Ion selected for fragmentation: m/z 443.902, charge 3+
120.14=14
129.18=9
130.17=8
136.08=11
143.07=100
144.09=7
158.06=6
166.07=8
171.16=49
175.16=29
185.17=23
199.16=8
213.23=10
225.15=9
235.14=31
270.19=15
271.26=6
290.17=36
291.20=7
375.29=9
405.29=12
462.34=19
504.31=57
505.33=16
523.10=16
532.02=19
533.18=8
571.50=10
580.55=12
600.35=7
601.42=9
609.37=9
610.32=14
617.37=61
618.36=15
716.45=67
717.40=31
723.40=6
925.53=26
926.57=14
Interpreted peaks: {"y1": 175.16, "y3": 375.29, "y4": 462.34, "y5": 609.37, "y8": 925.53, "y9(2+)": 532.02, "y10(2+)": 580.55, "b2": 171.16, "b4": 405.29, "y1-NH3": 158.06, "y2-H2O": 270.19, "y10-H2O(2+)": 571.50, "a2": 143.07, "F immonium": 120.14, "y8 M+1": 926.57}
Ranked matches:
1) GIPHSQTFSSIR | 0.99
Formula: C58H92N18O18
Theoretical neutral mass: 1328.6837 Da
Intensity explained: 42%
Protein: SLAIN motif-containing protein 1 (SLAIN1, Q8ND83)
Species: Homo sapiens
Precursor neutral mass: 1328.684 Da

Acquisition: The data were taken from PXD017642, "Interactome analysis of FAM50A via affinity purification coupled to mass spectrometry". The material is from Homo sapiens. The sample: strain: HEK-293T/17; material: cells, whole-cell extract; extract: streptavidin affinity purification, on-bead tryptic digest. Enzyme: trypsin. The instrument in this experiment was Orbitrap Fusion; ions were fragmented by HCD. Expect fragment mass errors of up to 0.5 m/z.